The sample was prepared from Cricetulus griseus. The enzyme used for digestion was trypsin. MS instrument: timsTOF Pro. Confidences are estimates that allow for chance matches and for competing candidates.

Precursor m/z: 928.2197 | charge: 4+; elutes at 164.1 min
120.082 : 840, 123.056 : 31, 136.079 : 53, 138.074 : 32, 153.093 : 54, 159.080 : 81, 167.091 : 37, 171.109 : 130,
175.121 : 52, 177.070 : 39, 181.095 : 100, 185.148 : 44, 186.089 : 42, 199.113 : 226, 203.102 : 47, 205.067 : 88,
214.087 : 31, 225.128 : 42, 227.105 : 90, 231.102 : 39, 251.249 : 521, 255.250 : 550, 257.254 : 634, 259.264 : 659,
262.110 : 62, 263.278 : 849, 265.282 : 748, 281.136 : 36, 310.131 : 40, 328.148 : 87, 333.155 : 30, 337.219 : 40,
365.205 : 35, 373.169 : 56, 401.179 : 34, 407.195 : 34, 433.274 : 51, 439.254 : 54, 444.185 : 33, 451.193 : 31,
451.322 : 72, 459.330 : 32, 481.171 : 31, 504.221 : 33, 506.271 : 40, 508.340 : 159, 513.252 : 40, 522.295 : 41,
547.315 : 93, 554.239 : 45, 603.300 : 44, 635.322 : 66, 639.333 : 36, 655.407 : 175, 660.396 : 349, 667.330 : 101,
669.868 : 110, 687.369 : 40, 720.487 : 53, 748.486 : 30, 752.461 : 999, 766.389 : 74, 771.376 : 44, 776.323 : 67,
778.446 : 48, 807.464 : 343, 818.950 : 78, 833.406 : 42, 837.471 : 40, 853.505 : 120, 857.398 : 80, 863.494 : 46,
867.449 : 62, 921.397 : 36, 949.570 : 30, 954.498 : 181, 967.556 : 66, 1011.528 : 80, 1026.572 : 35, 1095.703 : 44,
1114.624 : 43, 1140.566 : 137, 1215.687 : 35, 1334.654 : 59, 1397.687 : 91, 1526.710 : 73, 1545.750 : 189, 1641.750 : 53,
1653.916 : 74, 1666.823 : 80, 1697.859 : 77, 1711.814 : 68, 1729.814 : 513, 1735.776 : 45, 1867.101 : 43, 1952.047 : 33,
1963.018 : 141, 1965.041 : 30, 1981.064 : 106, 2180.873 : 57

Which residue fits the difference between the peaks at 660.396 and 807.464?
For a gap of 147.068, the match is phenylalanine (F), with residue mass 147.068.

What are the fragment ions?
y1 +K[+304.2071] (451.322) | y2 +G (508.340) | y3 +F (655.407) | y4 +P (752.461) | y5 +T (853.505) | y6 +N (967.556) | y7 +F (1114.624) | y8 +T (1215.687) | y12 (1653.916) | y15 +PTE (1981.064) | y16(2+) +A (1026.572) | b1 +[+304.2071]-Q (433.274) | b2 +N (547.315) | b3 +L (660.396) | b4 +F (807.464) | b5 +M[+15.9949] (954.498) | b6 +G (1011.528) | b7 +E (1140.566) | b9 +EQ (1397.687) | b12 +FNA (1729.814) | y12-NH3(2+) (818.950) | y15-H2O (1963.018) | b10-H2O (1526.710) | b11-NH3 (1641.750) | b12-H2O (1711.814) | internal-PTE (328.148) | internal-FNA (333.155) | internal-PELV (439.254) | internal-FM[+15.9949]GE (481.171) | internal-PTEPEL (667.330) | internal-PELVTF (687.369) | immonium F (120.082)

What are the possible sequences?
* [+304.2071]-QNLFM[+15.9949]GEEQFNAPTEPELVTFNTPFGK[+304.2071] [confident]